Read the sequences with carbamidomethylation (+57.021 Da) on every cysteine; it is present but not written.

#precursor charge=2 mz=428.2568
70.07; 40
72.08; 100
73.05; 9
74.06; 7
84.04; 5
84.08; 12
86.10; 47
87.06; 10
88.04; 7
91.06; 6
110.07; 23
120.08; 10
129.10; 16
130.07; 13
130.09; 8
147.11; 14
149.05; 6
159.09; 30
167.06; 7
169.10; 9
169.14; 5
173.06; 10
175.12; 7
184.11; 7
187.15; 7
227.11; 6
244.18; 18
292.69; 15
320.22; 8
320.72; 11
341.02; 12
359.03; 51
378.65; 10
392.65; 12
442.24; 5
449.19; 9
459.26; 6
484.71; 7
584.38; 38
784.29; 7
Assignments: no assignments
Match: not identified
Observed mass: 854.499 Da

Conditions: The sample derives from Homo sapiens. Sample details: strain: HK-2; material: cells; treatment: sodium oxalate. The protease used was trypsin. Spectra were recorded on Q Exactive using HCD fragmentation.